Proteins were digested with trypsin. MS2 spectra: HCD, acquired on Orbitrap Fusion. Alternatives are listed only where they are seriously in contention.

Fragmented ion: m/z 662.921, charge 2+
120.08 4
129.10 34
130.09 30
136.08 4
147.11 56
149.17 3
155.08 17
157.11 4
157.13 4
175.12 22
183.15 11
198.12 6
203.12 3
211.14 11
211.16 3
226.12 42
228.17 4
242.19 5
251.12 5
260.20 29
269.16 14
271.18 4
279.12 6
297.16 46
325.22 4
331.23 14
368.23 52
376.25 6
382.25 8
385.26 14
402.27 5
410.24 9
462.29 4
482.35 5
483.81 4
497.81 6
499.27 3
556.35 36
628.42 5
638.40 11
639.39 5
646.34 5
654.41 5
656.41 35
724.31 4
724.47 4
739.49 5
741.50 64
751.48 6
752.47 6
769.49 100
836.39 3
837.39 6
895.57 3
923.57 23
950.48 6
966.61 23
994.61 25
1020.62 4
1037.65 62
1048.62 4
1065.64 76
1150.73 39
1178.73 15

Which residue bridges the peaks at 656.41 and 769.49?
The difference is 113.08, which corresponds to leucine or isoleucine (L/I), residue mass 113.08.

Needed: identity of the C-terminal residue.
Lysine, K.

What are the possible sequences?
RVLLSSIPGAAIK (0.99)

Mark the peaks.
129.10	y1-H2O+
130.09	y1-NH3+
147.11	y1+
155.08	PG internal
183.15	IP-CO internal
211.14	IP internal
226.12	PGA internal
242.19	y2-H2O+
260.20	y2+
297.16	PGAA internal
331.23	y3+
376.25	b7-H2O++
385.26	b7++
402.27	y4+
410.24	PGAAI internal
462.29	b9++
482.35	b4+
497.81	b10++
556.35	y6+
628.42	a6+
638.40	b6-H2O+
654.41	precursor-NH3++
656.41	b6+
741.50	a7+
751.48	b7-H2O+
752.47	b7-NH3+
769.49	b7+
895.57	a9+
923.57	b9+
966.61	a10+
994.61	b10+
1037.65	a11+
1048.62	b11-NH3+
1065.64	b11+
1150.73	y12-H2O+
1178.73	b12+

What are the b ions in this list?
b4, b6, b7, b9, b10, b11 and b12.

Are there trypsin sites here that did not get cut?
The number of missed sites is 1: after R1.

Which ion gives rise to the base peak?
m/z 769.49 corresponds to b7+, i.e. the first 7 residues (RVLLSSI), charge 1+.

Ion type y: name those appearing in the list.
y1, y2, y3, y4 and y6.